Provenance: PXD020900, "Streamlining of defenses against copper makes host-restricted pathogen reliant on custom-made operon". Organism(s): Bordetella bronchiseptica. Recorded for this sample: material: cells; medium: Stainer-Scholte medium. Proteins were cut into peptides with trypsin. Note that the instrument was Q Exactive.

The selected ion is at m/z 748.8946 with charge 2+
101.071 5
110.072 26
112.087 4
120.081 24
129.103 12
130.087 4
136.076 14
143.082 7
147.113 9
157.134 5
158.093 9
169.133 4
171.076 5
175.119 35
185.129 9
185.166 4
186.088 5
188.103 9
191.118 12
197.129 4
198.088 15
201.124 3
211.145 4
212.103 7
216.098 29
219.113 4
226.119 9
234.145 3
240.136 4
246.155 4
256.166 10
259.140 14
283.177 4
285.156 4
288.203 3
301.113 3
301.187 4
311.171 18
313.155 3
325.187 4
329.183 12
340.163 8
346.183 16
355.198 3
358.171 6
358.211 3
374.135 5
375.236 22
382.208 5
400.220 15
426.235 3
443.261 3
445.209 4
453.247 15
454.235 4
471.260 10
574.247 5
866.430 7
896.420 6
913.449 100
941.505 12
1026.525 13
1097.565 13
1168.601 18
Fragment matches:
101.071  Imm-Q
112.087  Imm-R-NH3
143.082  internal-AA
157.134  internal-IA-CO
158.093  y1-NH3
175.119  y1
185.129  internal-IA
188.103  a2
198.088  b2-H2O
211.145  internal-IP
216.098  b2
226.119  internal-PQ
256.166  internal-IAA
301.187  a3
311.171  b3-H2O
325.187  internal-PQV
329.183  b3
346.183  y3
382.208  b4-H2O
400.220  b4
443.261  a5
453.247  b5-H2O
454.235  b5-NH3
471.260  b5
896.420  y8-NH3
913.449  y8
1026.525  y9
1097.565  y10
1168.601  y11
Sequence: NTIAAIPQVQDNGR
Posterior probability: 0.99
Theoretical neutral mass: 1495.7743 Da
Precursor mass error: +0.2 ppm
Share of listed intensity explained: 61%
Bonds covered: 7 of 13
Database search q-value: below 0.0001
Protein: Periplasmic chaperone PpiD (L490_2826, A0ABR4RAZ9)
Residues: 116-129
Taxon: Bordetella bronchiseptica
Order taken from the database: N1-T2, P7-D11, N12-G13